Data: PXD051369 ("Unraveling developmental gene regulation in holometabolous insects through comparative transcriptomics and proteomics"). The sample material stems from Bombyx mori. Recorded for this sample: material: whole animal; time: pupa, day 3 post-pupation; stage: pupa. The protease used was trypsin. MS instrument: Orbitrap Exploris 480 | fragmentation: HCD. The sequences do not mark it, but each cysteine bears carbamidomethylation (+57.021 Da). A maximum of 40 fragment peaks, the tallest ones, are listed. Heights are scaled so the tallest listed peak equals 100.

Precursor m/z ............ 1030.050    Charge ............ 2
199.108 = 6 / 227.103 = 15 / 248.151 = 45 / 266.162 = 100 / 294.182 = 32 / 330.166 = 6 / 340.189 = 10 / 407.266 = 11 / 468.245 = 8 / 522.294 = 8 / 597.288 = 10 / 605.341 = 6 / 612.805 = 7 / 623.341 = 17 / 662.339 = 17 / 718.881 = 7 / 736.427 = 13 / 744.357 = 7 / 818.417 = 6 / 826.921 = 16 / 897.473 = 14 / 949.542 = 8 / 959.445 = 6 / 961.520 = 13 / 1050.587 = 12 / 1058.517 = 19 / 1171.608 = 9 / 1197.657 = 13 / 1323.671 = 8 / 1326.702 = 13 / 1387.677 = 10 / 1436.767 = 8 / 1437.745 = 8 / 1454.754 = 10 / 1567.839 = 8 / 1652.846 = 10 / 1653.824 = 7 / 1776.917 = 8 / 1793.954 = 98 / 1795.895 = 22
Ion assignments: {"294.182": "y2 +FK", "407.266": "y3 +I", "522.294": "y4 +D", "623.341": "y5 +T", "736.427": "y6 +I", "949.542": "y8 +NV", "1050.587": "y9 +T", "1197.657": "y10 +F", "1326.702": "y11 +E", "1454.754": "y12 +Q", "1567.839": "y13 +L", "1793.954": "y15 +PE", "897.473": "y15 2+", "961.520": "y16 2+ +K", "266.162": "b2 +HK", "605.341": "b5 +PEL", "612.805": "b10 2+", "1323.671": "b11 +V", "662.339": "b11 2+", "1436.767": "b12 +I", "718.881": "b12 2+", "1652.846": "b14 +TD", "826.921": "b14 2+", "1776.917": "y15-NH3", "248.151": "b2-H2O", "199.108": "internal PE-CO", "227.103": "internal PE", "330.166": "internal ITD", "340.189": "internal PEL", "468.245": "internal PELQ", "597.288": "internal PELQE", "744.357": "internal PELQEF"}
Best match: HKPELQEFTNVITDIFK
Chance of being right: 0.99
Next best: none
Monoisotopic mass: 2058.0786 Da
Measured neutral mass: 2058.085 Da
Order not shown by the fragments: P3-E4, F16-K17